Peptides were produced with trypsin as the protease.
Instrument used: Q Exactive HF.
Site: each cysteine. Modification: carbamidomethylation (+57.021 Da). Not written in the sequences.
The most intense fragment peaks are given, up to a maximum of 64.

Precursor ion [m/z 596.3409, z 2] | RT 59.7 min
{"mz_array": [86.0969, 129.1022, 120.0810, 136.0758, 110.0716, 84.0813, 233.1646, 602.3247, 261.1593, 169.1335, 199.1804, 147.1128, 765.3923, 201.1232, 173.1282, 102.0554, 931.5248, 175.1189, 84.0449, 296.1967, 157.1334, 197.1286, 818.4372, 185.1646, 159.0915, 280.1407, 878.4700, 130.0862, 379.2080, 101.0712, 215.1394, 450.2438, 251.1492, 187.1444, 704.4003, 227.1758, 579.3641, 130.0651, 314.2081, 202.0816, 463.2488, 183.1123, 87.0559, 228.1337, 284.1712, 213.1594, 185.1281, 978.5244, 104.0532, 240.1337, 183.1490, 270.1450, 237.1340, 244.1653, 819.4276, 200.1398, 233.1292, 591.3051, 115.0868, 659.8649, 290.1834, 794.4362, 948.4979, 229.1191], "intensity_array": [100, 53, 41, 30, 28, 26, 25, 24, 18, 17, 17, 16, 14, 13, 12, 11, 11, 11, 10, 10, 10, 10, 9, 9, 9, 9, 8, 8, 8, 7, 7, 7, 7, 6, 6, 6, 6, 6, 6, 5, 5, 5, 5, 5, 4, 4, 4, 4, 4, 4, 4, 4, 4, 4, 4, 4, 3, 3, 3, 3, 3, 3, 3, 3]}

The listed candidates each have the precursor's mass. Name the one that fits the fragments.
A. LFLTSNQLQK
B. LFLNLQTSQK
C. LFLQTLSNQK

Answer: B

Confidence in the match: almost certain
Identified fragments: 84.0449 = Q-NH3 immonium; 84.0813 = K-NH3 immonium; 86.0969 = L/I immonium; 87.0559 = N immonium; 101.0712 = Q immonium; 120.0810 = F immonium; 129.1022 = y1-H2O; 130.0862 = y1-NH3; 147.1128 = y1; 233.1646 = a2; 261.1593 = b2; 463.2488 = y4; 591.3051 = y5; 704.4003 = y6; 818.4372 = y7; 931.5248 = y8
Further peaks fit a co-eluting peptide: LSILYPATTGR/2 at m/z 596.34, with 175.1189 = y1; 201.1232 = b2; 314.2081 = b3; 602.3247 = y6; 765.3923 = y7; 878.4700 = y8